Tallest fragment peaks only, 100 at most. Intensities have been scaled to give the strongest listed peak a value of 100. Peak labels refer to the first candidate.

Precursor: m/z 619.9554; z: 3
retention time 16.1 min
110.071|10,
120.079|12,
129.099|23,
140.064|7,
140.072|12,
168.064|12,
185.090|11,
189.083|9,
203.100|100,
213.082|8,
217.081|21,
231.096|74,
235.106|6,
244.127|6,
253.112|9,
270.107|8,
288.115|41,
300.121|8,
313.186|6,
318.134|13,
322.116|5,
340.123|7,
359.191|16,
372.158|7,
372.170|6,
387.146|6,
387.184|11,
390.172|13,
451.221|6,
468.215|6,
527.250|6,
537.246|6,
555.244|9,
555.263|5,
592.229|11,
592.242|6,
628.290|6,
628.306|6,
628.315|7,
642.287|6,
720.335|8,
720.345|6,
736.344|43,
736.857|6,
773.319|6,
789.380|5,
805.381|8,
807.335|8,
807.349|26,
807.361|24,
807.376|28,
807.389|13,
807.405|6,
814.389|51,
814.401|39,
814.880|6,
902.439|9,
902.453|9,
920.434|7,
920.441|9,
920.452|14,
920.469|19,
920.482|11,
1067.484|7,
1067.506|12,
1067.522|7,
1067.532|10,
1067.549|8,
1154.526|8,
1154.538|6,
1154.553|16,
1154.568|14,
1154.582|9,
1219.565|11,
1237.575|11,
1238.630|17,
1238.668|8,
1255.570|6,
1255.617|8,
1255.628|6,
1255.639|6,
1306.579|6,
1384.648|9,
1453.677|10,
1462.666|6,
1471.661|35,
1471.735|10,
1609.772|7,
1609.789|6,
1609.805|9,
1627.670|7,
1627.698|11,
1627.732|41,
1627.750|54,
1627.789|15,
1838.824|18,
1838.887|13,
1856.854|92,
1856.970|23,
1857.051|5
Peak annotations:
y2 +SF	253.112
y3 +H	390.172
y5 +SD	592.242
y6 +K	720.335
y7 +S	807.361
y8 +L	920.452
y9 +F	1067.522
y10 +S	1154.553
y11 +T	1255.617
y11 2+	628.306
y12 +E	1384.648
y13 +S	1471.661
y13 2+	736.344
y15 +GV	1627.750
y15 2+	814.389
b2 +TE	231.096
b3 +G	288.115
b4 +V	387.184
y2-H2O	235.106
y3-H2O	372.170
y7-H2O	789.380
y8-H2O	902.439
y11-H2O	1237.575
y13-H2O	1453.677
y15-H2O	1609.772
y15-H2O 2+	805.381
b2-H2O	213.082
b3-H2O	270.107
b8-H2O	773.319
b9-H2O	920.434
a2	203.100
a4	359.191
internal SE	217.081
internal GVS	244.127
internal SET-H2O	300.121
internal SET	318.134
internal SDH-H2O	322.116
internal SDH	340.123
internal KSDH	468.215
Imm-H	110.071
Imm-F	120.079
y13 2+ isotope	736.857
y15 2+ isotope	814.880
Leading candidate: TEGVSETSFLSKSDHSF
P(correct): 99%
Formula: C80H120N20O31
Error: +0.8 ppm
Explained intensity: 50%
Bonds covered: 13 of 16
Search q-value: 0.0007
Order not shown by the fragments: T1-E2, S13-D14, S16-F17

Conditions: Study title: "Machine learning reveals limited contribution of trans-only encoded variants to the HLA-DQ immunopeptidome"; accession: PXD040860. Organism: Homo sapiens. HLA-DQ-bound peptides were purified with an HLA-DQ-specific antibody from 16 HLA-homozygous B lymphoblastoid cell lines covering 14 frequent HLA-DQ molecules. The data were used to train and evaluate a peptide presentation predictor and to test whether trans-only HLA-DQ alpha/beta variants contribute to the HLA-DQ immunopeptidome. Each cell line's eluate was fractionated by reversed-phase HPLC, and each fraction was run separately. The sample: run type: fraction series; strain: IHW09060; material: HLA-homozygous B lymphoblastoid cells; medium: RPMI with 15% fetal bovine serum and sodium pyruvate; extract: HLA-DQ-bound peptides (SPVL3 antibody affinity eluate); fraction: RP-HPLC fraction 21. Protease digestion: not performed. The measurements were made on TripleTOF 5600.